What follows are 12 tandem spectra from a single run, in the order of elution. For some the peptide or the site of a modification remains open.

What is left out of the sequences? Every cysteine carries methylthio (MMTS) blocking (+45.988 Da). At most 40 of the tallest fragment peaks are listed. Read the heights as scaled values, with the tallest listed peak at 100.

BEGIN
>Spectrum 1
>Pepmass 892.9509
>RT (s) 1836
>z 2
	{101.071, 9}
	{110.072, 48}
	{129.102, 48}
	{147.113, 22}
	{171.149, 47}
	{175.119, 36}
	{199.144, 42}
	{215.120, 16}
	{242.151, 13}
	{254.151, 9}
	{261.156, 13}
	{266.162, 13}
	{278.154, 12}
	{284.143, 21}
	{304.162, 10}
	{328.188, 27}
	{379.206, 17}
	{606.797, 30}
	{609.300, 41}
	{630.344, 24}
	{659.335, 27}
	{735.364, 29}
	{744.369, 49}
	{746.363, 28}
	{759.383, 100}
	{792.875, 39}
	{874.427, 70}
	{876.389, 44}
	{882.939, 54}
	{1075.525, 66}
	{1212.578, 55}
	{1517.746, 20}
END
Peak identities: y1+ +K 147.113, y2+ +M 278.154, y3+ +T 379.206, y10+ 1075.525, y11+ +H 1212.578, y11++ 606.797, y15++ 792.875, b2+ +VV 199.144, b3+ +E 328.188, b13++ 659.335, y1-H2O+ 129.102, b15-H2O++ 744.369, a2+ 171.149, p-H2O++ 882.939, Q immonium 101.071, H immonium 110.072
Top candidate: VVEATAHGLSHSQSTMK at M+2, probability 0.99

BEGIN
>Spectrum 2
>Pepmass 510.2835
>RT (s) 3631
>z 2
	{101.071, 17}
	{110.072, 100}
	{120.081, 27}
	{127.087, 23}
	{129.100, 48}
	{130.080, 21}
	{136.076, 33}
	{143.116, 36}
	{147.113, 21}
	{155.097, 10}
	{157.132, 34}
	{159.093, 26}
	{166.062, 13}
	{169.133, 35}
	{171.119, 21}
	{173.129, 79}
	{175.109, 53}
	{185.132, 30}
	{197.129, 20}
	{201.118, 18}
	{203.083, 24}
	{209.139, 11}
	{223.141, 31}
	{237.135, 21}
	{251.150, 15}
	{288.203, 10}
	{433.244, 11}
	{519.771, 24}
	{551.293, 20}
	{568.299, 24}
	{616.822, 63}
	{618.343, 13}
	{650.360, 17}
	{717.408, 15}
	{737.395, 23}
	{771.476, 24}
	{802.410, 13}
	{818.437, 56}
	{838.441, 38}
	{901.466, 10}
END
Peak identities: y1+ +K 147.113, y6+ 618.343, y7+ +V 717.408, b2+ +AM 203.083
Top candidate: AMVVASVVDK at M+1, probability 0.70

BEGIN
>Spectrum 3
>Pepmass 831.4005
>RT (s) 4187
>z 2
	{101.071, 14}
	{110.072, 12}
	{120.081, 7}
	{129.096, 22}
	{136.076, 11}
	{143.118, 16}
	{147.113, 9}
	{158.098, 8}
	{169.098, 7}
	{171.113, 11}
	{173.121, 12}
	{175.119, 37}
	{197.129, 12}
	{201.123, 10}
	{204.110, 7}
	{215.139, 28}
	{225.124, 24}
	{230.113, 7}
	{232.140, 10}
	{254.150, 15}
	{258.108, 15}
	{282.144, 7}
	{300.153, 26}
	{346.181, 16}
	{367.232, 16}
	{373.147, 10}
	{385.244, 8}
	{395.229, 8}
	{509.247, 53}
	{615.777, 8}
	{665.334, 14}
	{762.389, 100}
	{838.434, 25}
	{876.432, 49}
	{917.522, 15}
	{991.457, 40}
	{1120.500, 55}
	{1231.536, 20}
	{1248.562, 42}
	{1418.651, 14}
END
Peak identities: y1+ +R 175.119, y2+ +G 232.140, y3+ +N 346.181, y4+ +Y 509.247, y6+ +GV 665.334, y7+ +P 762.389, y8+ +N 876.432, y9+ +D 991.457, y10+ +E 1120.500, y11+ +Q 1248.562, y13+ +GL 1418.651, b3+ +ELG 300.153, y11-NH3+ 1231.536, y11-H2O++ 615.777, b2-H2O+ 225.124, b3-H2O+ 282.144, b4-H2O+ 395.229, a2+ 215.139, internal-LG-CO 143.118, internal-LG 171.113, internal-QE-CO 230.113, internal-PGV 254.150, internal-QE 258.108, Q immonium 101.071, Y immonium 136.076
Top candidate: ELGLQEDNPGVYNGR at M+1, probability 0.99

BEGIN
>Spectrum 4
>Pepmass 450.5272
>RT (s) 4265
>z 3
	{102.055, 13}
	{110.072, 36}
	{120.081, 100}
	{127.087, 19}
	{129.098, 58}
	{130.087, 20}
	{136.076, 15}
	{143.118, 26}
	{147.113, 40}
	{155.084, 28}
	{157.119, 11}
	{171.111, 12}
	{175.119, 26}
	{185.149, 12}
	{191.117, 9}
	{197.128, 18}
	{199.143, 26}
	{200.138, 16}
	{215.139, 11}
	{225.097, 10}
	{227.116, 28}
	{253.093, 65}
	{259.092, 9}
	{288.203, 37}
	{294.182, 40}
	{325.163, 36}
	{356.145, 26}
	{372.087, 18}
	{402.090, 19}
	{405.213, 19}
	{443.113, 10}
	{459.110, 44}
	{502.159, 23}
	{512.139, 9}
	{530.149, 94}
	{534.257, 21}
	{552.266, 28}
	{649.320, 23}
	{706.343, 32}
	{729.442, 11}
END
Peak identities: y1+ +K 147.113, y2+ +F 294.182, y4+ +EE 552.266, y5+ +P 649.320, y5++ 325.163, y6+ +G 706.343, b2+ +DH 253.093, b3+ +C 402.090, b4+ +G 459.110, b5+ +A 530.149, y1-NH3+ 130.087, y3-H2O+ 405.213, y4-H2O+ 534.257, b5-H2O+ 512.139, a2+ 225.097, internal-EE 259.092, internal-PEE 356.145, E immonium 102.055, H immonium 110.072, F immonium 120.081
Top candidate: DHCGALGPEEFK at M+1, probability 0.99

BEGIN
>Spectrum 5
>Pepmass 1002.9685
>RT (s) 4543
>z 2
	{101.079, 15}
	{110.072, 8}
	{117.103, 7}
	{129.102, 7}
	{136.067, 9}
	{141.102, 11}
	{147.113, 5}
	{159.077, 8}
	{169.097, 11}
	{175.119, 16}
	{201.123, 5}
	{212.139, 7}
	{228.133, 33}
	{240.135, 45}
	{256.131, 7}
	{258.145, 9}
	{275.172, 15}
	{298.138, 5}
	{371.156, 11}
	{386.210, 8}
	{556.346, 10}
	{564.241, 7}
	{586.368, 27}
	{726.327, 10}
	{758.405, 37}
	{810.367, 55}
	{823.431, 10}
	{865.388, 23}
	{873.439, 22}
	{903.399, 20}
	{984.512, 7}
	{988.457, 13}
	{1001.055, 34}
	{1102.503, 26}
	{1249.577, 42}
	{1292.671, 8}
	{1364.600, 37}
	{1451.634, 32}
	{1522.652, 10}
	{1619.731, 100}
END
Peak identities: y1+ +R 175.119, y5+ 586.368, y7+ +GD 758.405, y8+ +D 873.439, y9+ +D 988.457, y10+ +N 1102.503, y11+ +F 1249.577, y12+ +N[+0.9840] 1364.600, y13+ +S 1451.634, y13++ 726.327, y14+ +A 1522.652, y15+ +P 1619.731, y15++ 810.367, b2+ +GT 159.077, b3+ +V 258.145, b4+ +Q 386.210, y16-H2O++ 865.388, b3-H2O+ 240.135, internal-PA-CO 141.102, internal-PA 169.097, internal-TV 201.123, internal-VQ 228.133, internal-PASN[+0.9840] 371.156
Top candidate: GTVQPASN[+0.9840]FNDDGDAQVLR, probability 0.99

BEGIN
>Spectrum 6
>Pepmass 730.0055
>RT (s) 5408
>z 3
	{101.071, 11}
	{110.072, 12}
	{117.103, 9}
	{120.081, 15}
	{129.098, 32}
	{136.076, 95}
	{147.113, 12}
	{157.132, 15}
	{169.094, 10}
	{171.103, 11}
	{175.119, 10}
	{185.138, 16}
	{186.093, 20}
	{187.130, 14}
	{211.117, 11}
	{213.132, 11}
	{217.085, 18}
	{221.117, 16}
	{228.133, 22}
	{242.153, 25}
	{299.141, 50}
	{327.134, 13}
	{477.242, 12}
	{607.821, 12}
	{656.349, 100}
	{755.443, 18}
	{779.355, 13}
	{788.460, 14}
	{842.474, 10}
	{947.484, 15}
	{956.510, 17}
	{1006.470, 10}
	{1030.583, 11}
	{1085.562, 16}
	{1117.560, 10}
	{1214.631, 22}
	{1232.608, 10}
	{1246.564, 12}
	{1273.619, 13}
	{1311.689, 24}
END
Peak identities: y1+ +K 147.113, y11+ 1214.631, y11++ 607.821, y12+ +P 1311.689, y12++ 656.349, b2+ +YY 327.134, a2+ 299.141, Q immonium 101.071, Y immonium 136.076
Top candidate: YYSELCAPPGNSDVEQLKK at M+1, probability 0.60

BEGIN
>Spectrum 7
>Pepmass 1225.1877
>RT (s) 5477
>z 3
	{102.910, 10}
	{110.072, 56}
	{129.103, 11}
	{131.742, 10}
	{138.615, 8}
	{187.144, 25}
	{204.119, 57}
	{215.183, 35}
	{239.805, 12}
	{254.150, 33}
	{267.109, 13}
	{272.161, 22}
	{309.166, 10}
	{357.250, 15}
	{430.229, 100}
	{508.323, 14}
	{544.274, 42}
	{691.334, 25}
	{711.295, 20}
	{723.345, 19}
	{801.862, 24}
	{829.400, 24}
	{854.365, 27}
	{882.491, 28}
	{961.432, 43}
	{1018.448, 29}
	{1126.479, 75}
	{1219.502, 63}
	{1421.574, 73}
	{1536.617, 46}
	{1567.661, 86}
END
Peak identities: y4+ 430.229, y5+ +N 544.274, y6+ +F 691.334, y14+ 1421.574, y14++ 711.295, y15+ +N[+0.9840] 1536.617, b3+ +ITG 272.161, b15++ 801.862, b18++ +FGD 961.432, b19++ +N 1018.448, b21++ +TN[+0.9840] 1126.479, y1-H2O+ 129.103, b3-H2O+ 254.150, a2+ 187.144, internal-HE 267.109, H immonium 110.072
Top candidate: ITGLSDGDHGFHVHEFGDNTN[+0.9840]GCTSAGAHFNPEGK at M+1, probability 0.90

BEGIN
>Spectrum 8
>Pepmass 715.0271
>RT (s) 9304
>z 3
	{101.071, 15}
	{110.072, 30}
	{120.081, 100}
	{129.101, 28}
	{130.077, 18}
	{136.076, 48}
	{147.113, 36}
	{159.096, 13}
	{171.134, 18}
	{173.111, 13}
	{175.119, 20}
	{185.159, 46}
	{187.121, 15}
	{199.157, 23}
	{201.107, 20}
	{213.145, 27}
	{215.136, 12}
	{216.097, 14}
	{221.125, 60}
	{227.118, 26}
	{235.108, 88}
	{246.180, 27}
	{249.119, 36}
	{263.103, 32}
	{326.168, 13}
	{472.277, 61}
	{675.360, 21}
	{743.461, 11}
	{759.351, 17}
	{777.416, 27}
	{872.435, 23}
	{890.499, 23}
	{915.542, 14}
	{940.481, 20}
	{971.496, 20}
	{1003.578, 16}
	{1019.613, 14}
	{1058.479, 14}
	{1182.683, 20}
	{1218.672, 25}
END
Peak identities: y1+ +K 147.113, y2+ +V 246.180, y4+ +PE 472.277, y7+ +GDD 759.351, y8+ +L 872.435, y9+ +V 971.496, y16++ 940.481, b2+ +DF 263.103, b8+ 1058.479, y1-H2O+ 129.101, a2+ 235.108, H immonium 110.072, F immonium 120.081
Top candidate: DFFNLFHHIVLGDDPEVK at M+1, probability 0.90

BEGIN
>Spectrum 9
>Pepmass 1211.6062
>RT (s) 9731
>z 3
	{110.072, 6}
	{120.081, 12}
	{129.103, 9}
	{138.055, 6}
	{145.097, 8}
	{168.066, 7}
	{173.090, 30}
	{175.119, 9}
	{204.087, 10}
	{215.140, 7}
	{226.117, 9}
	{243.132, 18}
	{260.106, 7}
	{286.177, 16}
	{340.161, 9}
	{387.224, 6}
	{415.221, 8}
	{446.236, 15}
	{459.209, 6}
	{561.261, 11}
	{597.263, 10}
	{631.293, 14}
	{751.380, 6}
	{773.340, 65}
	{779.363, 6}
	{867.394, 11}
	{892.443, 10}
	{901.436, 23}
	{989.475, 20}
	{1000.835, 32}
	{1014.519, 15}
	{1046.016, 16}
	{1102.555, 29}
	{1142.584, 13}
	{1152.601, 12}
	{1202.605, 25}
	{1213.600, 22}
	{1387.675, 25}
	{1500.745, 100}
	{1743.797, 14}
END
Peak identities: y1+ +R 175.119, y4+ +EAA 446.236, y5+ +D 561.261, y7+ +PD 773.340, y8+ +K 901.436, y9+ +L 1014.519, y10+ +Q 1142.584, y11+ +A 1213.600, y14+ +SSL 1500.745, y18++ 989.475, y19++ +I 1046.016, y20++ +L 1102.555, y22++ +TV 1202.605, b2+ +TA 173.090, b3+ +L 286.177, b4+ +E 415.221, b6+ +TD 631.293, a2+ 145.097, a4+ 387.224, internal-LE-CO 215.140, internal-PQ 226.117, internal-LE 243.132, internal-PQN 340.161, internal-LETD 459.209, internal-PQNQE 597.263, F immonium 120.081
Top candidate: TALETDPQNQETVLINSFESSLAQLKPDDEAAR at M+2, probability 0.85

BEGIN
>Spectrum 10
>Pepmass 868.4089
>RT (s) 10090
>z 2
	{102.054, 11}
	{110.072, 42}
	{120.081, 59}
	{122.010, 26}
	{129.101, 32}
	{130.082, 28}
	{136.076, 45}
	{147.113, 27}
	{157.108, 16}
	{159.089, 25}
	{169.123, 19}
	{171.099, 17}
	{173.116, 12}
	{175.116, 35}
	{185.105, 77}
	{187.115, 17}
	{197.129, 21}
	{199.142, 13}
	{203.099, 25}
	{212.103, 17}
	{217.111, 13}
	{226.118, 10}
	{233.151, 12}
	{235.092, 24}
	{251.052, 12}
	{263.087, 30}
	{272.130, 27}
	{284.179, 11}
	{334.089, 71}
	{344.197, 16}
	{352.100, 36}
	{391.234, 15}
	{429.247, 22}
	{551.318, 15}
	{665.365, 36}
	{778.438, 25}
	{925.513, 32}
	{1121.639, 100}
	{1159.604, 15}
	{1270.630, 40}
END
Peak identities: y1+ +K 147.113, y5+ 551.318, y6+ +N 665.365, y7+ +I 778.438, y8+ +F 925.513, y10+ +PV 1121.639, y11+ +C 1270.630, b2+ +TT 203.099, b3+ +C 352.100, y1-H2O+ 129.101, b3-H2O+ 334.089, internal-PV 197.129, internal-CL-CO 235.092, internal-TC 251.052, internal-CL 263.087, internal-PVF 344.197, F immonium 120.081
Top candidate: TTCLCPVFINTGFVK at M+1, probability 0.99

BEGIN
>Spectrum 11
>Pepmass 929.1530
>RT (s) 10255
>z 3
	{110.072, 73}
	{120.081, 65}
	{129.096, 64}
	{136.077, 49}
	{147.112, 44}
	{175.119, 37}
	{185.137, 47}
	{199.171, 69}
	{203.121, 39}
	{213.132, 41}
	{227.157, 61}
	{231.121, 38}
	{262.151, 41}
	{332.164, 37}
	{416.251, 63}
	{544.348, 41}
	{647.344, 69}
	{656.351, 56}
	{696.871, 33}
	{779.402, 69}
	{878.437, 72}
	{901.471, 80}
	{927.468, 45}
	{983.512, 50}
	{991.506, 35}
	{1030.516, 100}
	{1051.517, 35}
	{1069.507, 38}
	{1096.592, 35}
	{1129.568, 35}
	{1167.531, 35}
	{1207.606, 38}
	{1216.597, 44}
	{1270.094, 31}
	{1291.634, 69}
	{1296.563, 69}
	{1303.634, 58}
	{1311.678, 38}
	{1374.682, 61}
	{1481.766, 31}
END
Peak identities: y1+ +K 147.112, y4+ +PTA 416.251, y5+ +K 544.348, y9+ 901.471, y10+ +E 1030.516, y11+ +V 1129.568, y12+ +S 1216.597, y13+ +S 1303.634, y14+ +A 1374.682, y20++ 1051.517, b8+ 983.512, b9+ +I 1096.592, b11+ +NT 1311.678, b11++ 656.351, b13+ +VA 1481.766, y16-NH3++ 779.402, b11-H2O++ 647.344, b12-H2O++ 696.871, H immonium 110.072, Y immonium 136.077
Top candidate: LLEDVLHYINTVASSVEGNADKPTAK at M+1, probability 0.99

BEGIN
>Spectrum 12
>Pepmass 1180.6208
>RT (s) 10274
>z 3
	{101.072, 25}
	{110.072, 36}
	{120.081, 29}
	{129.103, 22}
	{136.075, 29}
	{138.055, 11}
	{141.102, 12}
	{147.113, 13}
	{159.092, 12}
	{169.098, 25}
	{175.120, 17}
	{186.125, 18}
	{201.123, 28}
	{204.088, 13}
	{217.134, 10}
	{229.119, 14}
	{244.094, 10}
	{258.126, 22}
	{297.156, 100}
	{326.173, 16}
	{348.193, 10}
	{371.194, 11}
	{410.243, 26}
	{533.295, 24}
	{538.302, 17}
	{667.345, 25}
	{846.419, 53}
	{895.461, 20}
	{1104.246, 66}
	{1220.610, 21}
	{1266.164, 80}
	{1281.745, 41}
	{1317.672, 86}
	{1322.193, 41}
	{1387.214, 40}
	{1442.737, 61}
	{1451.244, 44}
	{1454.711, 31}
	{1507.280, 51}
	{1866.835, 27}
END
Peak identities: y1+ +K 147.113, y4+ +EKE 533.295, y7+ +PTD 846.419, y10+ +FVQ 1220.610, y11+ +P 1317.672, y12+ +H 1454.711, y22++ 1266.164, y24++ +EL 1387.214, y25++ +Q 1451.244, y29+++ 1104.246, b2+ +DL 229.119, b3+ +P 326.173, b8+ 895.461, y1-H2O+ 129.103, y25-NH3++ 1442.737, a2+ 201.123, internal-PA-CO 141.102, internal-PA 169.098, internal-PAQ 297.156, internal-LQE 371.194, internal-LPAQ 410.243, internal-PAQLQ 538.302, internal-PAQLQE 667.345, Q immonium 101.072, H immonium 110.072, F immonium 120.081, Y immonium 136.075
Top candidate: DLPAQLQELYQQGFVLAAVHPFVQPTDEKEK at M+1, probability 0.90

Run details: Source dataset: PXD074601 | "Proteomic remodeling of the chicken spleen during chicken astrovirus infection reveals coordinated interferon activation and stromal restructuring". Source organism: Gallus gallus. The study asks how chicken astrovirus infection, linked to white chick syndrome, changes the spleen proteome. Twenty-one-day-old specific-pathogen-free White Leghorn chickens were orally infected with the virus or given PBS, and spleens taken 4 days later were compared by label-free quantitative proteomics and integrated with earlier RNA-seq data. Experimental condition: strain: specific-pathogen-free White Leghorn; material: spleen; time: 4 days post-infection. The digest was prepared with trypsin. Spectrometer: Q Exactive.